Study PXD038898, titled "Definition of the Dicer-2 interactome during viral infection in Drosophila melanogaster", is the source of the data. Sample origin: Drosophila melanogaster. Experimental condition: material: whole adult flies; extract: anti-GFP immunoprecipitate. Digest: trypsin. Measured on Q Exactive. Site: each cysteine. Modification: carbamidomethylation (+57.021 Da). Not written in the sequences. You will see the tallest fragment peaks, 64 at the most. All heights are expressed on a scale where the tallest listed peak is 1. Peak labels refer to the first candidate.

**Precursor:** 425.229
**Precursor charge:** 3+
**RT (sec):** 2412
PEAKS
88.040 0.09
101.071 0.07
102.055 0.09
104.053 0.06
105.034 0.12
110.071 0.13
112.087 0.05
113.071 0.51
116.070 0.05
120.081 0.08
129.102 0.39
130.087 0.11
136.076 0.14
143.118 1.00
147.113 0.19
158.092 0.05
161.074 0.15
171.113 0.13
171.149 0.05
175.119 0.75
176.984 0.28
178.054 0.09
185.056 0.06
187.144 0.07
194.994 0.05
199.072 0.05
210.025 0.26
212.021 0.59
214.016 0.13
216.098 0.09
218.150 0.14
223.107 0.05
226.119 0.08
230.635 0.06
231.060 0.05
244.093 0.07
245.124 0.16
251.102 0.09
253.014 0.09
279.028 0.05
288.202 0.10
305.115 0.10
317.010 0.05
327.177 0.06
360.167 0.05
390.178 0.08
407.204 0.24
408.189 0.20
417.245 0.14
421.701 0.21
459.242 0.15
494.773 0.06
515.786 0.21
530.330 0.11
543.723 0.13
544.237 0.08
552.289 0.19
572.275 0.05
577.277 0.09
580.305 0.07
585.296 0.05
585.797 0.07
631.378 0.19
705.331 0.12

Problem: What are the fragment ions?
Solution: 88.040 -> D immonium; 101.071 -> Q immonium; 129.102 -> y1-H2O; 130.087 -> y1-NH3; 143.118 -> a2; 147.113 -> y1; 171.113 -> b2; 218.150 -> y2; 417.245 -> y4; 494.773 -> y9++; 530.330 -> y5; 552.289 -> y10++; 631.378 -> y6

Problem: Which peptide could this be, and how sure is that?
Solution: GIDDNKTLAQAK
How sure: very strong

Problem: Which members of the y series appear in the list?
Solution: y1, y2, y4, y5, y6, y9 and y10.

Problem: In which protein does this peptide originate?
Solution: Histone deacetylase complex subunit SAP18 (Bin1, Q9VEX9), residues 112 to 123.

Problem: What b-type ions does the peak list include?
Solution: b2.